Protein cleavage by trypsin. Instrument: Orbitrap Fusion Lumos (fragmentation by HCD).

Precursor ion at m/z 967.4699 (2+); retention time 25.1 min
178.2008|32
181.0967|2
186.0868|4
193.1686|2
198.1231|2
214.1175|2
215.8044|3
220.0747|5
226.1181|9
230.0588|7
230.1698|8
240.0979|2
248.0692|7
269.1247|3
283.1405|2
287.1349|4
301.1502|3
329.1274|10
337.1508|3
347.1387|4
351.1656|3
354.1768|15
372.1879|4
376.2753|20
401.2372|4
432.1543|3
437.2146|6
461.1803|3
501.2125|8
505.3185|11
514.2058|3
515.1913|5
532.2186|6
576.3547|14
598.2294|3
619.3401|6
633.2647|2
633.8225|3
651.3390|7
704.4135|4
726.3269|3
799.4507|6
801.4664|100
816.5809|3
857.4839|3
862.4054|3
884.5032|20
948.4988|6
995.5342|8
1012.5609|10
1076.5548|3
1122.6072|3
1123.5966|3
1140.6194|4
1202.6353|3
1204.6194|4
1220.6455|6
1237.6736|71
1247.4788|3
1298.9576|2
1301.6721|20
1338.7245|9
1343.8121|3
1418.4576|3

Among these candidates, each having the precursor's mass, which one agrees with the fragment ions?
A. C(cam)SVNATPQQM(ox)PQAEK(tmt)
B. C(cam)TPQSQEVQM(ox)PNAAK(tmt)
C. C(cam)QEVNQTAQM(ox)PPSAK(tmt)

A, sequence C(cam)SVNATPQQM(ox)PQAEK(tmt).

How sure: 99%
Matched peaks: [(186.09, "int(NA)"), (198.12, "int(PQ-CO)"), (214.12, "int(VN)"), (220.07, "a2"), (226.12, "int(PQ)"), (230.06, "b2-H2O"), (230.17, "intact tag"), (248.07, "b2"), (269.12, "int(NAT-H2O)"), (283.14, "int(SVN-H2O)"), (287.13, "int(NAT)"), (301.15, "int(SVN)"), (329.13, "b3-H2O"), (347.14, "b3"), (354.18, "int(PQQ)"), (372.19, "int(SVNA)"), (376.28, "y1"), (461.18, "b4"), (501.21, "int(PQQM(ox))"), (505.32, "y2"), (514.21, "b5-H2O"), (515.19, "b5-NH3"), (532.22, "b5"), (576.35, "y3"), (619.34, "y9-CH4SO²⁺"), (633.26, "b6"), (651.34, "y9²⁺"), (704.41, "y4"), (726.33, "int(PQQM(ox)PQ)"), (801.47, "y5"), (884.50, "y6-CH4SO"), (948.50, "y6"), (1012.56, "y7-CH4SO"), (1076.55, "y7"), (1140.62, "y8-CH4SO"), (1204.62, "y8"), (1237.67, "y9-CH4SO"), (1301.67, "y9"), (1338.72, "y10-CH4SO")]